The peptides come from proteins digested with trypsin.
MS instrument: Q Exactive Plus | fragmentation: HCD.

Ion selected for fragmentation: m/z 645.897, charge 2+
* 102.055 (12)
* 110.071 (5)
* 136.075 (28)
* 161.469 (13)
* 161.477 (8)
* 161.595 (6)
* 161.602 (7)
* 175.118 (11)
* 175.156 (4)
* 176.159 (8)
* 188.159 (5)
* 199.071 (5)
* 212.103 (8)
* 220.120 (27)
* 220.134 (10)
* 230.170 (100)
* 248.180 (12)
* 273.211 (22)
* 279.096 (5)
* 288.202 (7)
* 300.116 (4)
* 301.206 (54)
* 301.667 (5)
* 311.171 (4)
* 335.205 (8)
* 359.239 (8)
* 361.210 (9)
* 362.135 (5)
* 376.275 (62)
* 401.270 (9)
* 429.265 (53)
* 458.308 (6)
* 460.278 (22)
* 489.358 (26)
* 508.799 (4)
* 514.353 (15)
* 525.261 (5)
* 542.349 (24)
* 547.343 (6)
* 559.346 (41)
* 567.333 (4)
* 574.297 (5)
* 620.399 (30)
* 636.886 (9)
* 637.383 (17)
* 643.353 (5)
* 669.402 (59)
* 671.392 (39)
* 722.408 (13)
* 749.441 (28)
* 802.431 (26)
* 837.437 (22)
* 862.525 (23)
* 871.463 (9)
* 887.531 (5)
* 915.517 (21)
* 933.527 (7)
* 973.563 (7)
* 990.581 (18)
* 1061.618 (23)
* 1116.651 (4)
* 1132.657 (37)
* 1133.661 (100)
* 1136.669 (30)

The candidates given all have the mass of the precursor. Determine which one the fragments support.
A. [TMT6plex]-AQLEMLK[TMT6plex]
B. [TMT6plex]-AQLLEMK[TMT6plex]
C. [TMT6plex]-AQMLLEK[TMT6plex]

A = [TMT6plex]-AQLEMLK[TMT6plex].

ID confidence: secure, 99%
Matched peaks: 376.275: y1 | 489.358: y2 | 620.399: y3 | 749.441: y4 | 862.525: y5 | 990.581: y6 | 301.206: b1 | 429.265: b2 | 542.349: b3 | 671.392: b4 | 802.431: b5 | 915.517: b6 | 973.563: y6-NH3 | 273.211: a1 | 401.270: a2 | 514.353: a3 | 636.886: precursor-H2O 2+ | 637.383: precursor-NH3 2+ | 102.055: E immonium | 230.170: whole tag
Another precursor seems to contribute: [TMT6plex]-MVVYDTESDPNVALR (3+, m/z 646.67): 175.118: y1 | 288.202: y2 | 359.239: y3 | 458.308: y4 | 460.278: b2 | 559.346: b3 | 669.402: y6 | 722.408: b4 | 837.437: b5 | 871.463: y8